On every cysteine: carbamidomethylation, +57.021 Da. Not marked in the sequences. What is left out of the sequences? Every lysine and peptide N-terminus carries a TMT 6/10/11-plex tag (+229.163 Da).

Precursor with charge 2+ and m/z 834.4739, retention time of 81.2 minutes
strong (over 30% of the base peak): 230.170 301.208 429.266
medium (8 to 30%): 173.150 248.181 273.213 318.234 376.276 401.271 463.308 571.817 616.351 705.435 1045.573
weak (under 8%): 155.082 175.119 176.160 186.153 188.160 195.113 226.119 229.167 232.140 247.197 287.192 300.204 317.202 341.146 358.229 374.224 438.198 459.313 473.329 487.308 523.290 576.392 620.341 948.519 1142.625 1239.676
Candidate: AQPPPGADELSK
Confidence: secure
Runners-up: nothing close
Share of listed intensity explained: 79% | Termini: one end was not made by the enzyme
Annotation: 155.08 (internal PG), 195.11 (internal PP), 226.12 (internal QP), 230.17 (whole tag), 273.21 (a1), 301.21 (b1), 341.15 (internal PGAD), 376.28 (y1), 401.27 (a2), 429.27 (b2), 438.20 (internal PPGAD), 463.31 (y2), 523.29 (y8^2+), 571.82 (y9^2+), 576.39 (y3), 620.34 (y10^2+), 705.44 (y4), 948.52 (y7), 1045.57 (y8), 1142.63 (y9), 1239.68 (y10)

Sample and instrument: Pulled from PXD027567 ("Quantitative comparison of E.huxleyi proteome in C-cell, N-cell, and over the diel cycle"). The sample was sourced from Emiliania huxleyi. Enzyme: trypsin. Instrument: Q Exactive HF (fragmentation by HCD).